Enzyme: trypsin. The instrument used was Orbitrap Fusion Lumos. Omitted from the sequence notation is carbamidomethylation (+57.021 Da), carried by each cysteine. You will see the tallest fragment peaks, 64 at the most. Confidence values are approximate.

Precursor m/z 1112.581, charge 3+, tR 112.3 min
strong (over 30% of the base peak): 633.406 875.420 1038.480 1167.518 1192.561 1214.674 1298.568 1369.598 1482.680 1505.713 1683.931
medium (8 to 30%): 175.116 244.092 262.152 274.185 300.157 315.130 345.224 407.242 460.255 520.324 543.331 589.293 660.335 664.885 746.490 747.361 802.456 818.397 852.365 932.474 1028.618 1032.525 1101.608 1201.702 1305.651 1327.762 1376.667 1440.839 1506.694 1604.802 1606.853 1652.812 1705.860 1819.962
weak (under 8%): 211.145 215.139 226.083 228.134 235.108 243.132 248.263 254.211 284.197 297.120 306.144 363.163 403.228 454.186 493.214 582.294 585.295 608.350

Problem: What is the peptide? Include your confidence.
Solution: ILGVHIIGPGAGELINEAVLAMEYGASAEDVAR (0.99)

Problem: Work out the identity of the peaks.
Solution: 175.116: y1, 215.139: int(EL-CO), 226.083: int(NE-H2O), 228.134: int(IN), 243.132: int(EL), 244.092: int(NE), 284.197: b3, 297.120: int(NEA-H2O), 300.157: int(GEL), 315.130: int(NEA), 345.224: y3, 407.242: int(LGVH), 460.255: y4, 520.324: b5, 543.331: b12++, 589.293: y5, 633.406: b6, 660.335: y6, 746.490: b7, 747.361: y7, 818.397: y8, 875.420: y9, 1028.618: b11, 1038.480: y10, 1167.518: y11, 1214.674: b13, 1298.568: y12, 1327.762: b14, 1369.598: y13, 1440.839: b15, 1482.680: y14, 1652.812: y16, 1683.931: b17

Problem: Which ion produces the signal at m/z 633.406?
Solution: m/z 633.406 is b6: the first 6 residues (ILGVHI), charge 1+.

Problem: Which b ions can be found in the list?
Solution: b3, b5, b6, b7, b11, b12, b13, b14, b15 and b17.